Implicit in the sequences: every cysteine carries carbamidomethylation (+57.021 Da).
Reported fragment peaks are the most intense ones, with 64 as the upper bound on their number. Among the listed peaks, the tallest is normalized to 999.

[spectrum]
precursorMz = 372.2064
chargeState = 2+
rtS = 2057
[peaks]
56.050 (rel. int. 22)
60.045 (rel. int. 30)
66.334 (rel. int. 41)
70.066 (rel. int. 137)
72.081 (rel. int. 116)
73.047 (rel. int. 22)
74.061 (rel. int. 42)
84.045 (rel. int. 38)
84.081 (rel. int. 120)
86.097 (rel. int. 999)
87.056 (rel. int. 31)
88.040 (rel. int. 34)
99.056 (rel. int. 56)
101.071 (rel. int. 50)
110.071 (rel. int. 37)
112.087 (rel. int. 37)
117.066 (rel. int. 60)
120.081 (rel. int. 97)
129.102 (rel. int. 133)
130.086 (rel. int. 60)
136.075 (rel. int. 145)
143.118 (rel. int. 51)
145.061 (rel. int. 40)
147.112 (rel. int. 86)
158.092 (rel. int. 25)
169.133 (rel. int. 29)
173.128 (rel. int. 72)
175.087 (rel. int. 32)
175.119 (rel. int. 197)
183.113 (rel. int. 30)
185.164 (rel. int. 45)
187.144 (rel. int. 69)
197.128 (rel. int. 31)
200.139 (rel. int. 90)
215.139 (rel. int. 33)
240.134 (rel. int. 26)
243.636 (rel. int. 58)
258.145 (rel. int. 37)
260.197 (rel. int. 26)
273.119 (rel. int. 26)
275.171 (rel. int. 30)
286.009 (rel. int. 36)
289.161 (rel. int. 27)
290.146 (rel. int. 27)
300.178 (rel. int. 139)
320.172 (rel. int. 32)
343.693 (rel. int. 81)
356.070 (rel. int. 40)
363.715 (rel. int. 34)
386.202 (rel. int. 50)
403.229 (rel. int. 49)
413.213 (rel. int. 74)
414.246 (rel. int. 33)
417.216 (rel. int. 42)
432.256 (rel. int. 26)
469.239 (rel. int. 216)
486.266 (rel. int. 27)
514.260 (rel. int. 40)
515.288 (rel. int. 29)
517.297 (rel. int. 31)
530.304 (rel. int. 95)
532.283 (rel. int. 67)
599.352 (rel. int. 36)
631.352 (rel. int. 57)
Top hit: SAVPNQK
Match confidence: likely, 80%
Identified fragments:
a1 60.045
imm P 70.066
imm V 72.081
imm Q-NH3 84.045
imm K-NH3 84.081
imm N 87.056
imm Q 101.071
y1-H2O 129.102
y1-NH3 130.086
y1 147.112
b3-H2O 240.134
y4²⁺ 243.636
b3 258.145
y2 275.171
b5 469.239
y4 486.266

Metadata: Organism(s): Mus musculus. The sample: genotype: wild type. Protein digestion was performed with trypsin. Instrument and fragmentation method: Q Exactive Plus, HCD.